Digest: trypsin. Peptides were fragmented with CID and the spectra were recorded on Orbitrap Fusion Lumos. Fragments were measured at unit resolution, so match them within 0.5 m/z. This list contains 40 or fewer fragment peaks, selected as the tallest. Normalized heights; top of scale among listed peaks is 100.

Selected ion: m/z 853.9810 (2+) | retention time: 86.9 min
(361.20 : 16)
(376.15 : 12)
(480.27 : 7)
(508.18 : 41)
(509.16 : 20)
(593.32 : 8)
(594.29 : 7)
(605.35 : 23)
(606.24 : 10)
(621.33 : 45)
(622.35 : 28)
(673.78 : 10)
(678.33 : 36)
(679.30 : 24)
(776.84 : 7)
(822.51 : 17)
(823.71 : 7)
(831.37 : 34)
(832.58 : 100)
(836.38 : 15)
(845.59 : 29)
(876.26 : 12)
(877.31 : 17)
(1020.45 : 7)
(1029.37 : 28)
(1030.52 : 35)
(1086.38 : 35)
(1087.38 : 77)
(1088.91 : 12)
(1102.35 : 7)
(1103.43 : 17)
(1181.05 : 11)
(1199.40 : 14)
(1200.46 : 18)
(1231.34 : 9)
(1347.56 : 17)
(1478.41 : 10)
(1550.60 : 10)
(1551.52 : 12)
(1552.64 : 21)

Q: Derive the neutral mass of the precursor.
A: Take the m/z, subtract 1.00728, multiply what remains by 2, and you get 1705.947 Da.

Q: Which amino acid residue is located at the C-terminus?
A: K, lysine.

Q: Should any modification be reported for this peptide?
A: Yes. Modification entry: a TMT 6/10/11-plex tag on the N-terminus and a TMT 6/10/11-plex tag on K12.

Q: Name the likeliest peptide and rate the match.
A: (+229.16)-MFLGPTPEGATK(+229.16)
Posterior probability: 99%
Could also be: none close

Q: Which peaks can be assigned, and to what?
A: 621.33 is b3 | 508.18 is b2 | 678.33 is b4 | 1086.38 is y9 | 831.37 is y6 | 1029.37 is y8 | 605.35 is y4 | 361.20 is b1 | 1199.40 is y10 | 376.15 is y1 | 876.26 is b6 | 606.24 is y4+i | 673.78 is y11^2 | 593.32 is a3 | 1102.35 is b8 | 480.27 is a2

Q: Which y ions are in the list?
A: y1, y4, y6, y8, y9, y10 and y11.